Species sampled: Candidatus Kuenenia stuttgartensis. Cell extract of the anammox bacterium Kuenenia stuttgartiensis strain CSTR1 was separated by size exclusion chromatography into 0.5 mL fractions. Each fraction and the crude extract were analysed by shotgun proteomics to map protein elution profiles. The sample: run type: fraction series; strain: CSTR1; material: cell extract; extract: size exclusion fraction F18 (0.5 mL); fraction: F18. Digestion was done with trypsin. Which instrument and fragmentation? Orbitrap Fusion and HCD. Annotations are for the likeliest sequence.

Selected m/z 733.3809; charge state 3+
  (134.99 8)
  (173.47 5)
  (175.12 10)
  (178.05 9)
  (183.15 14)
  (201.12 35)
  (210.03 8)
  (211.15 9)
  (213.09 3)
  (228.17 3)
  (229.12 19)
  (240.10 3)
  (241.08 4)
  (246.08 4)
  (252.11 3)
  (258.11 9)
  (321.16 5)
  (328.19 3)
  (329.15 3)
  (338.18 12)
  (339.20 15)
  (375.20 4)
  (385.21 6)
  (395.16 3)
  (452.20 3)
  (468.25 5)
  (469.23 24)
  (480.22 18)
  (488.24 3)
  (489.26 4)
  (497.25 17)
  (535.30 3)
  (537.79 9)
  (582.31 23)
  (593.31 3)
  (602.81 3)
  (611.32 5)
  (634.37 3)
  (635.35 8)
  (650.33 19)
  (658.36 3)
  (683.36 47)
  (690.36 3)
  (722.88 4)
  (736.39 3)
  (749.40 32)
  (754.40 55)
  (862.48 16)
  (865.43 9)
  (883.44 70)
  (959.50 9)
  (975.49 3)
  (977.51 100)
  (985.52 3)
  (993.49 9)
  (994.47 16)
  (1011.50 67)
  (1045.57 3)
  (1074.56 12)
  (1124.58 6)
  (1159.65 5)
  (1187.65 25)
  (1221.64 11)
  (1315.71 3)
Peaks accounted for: 175.12 [y1], 338.18 [y2], 469.23 [y3], 582.31 [y4], 683.36 [y5], 754.40 [y6], 883.44 [y7], 1011.50 [y8], 1124.58 [y9], 1221.64 [y10], 611.32 [y10++], 985.52 [y17++], 229.12 [b2], 328.19 [b3], 385.21 [b4], 635.35 [b6], 749.40 [b7], 375.20 [b7++], 862.48 [b8], 977.51 [b9], 489.26 [b9++], 1074.56 [b10], 537.79 [b10++], 1187.65 [b11], 1315.71 [b12], 658.36 [b12++], 722.88 [b13++], 321.16 [y2-NH3], 452.20 [y3-NH3], 736.39 [y6-H2O], 865.43 [y7-H2O], 993.49 [y8-H2O], 994.47 [y8-NH3], 497.25 [y8-H2O++], 602.81 [y10-NH3++], 959.50 [b9-H2O], 201.12 [a2], 1159.65 [a11], 183.15 [PL-CO internal], 211.15 [PL internal], 213.09 [DP internal], 240.10 [QE-H2O internal], 252.11 [HN internal], 258.11 [QE internal], 329.15 [QEA internal], 339.20 [PLQ internal], 468.25 [PLQE internal], 480.22 [HNLD internal]
Suggested sequence: DIVGIHNLDPLQEATLMYR - 99%
Modified residues: none
Molecular formula: C97H156N26O30S
Calculated monoisotopic mass: 2197.1201 Da
Precursor error: +0.3 ppm
Share of listed intensity explained: 90%
Backbone bonds with an ion: 16 of 18
Protein's organism: Kuenenia stuttgartiensis
Observed mass: 2197.121 Da